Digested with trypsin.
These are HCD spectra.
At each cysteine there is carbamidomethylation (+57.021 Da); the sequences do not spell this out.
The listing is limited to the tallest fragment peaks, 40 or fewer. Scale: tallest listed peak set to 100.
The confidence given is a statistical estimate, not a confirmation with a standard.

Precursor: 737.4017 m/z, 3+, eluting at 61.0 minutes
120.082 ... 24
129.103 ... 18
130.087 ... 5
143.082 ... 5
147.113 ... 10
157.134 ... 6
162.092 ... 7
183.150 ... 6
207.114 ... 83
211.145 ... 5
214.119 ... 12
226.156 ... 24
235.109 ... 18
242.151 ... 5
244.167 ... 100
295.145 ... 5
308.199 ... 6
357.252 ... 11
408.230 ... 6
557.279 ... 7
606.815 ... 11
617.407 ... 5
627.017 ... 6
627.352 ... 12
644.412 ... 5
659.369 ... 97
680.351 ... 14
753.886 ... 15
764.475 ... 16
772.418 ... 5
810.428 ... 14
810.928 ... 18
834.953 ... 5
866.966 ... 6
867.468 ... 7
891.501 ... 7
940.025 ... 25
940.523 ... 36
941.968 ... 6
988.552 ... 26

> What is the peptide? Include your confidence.
SFPPLADRFMNAVFFLLPK
Assignment confidence: near certain

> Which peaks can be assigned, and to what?
147.113 [y1], 244.167 [y2], 357.252 [y3], 617.407 [y5], 764.475 [y6], 834.953 [y14^2+], 891.501 [y15^2+], 940.025 [y16^2+], 627.017 [y16^3+], 988.552 [y17^2+], 659.369 [y17^3+], 235.109 [b2], 129.103 [y1-H2O], 130.087 [y1-NH3], 226.156 [y2-H2O], 207.114 [a2], 183.150 [int(PL-CO)], 211.145 [int(PL)], 295.145 [int(FF)], 308.199 [int(PPL)], 408.230 [int(FFL)], 120.082 [F immonium], 627.352 [y16^3+ isotope], 940.523 [y16^2+ isotope]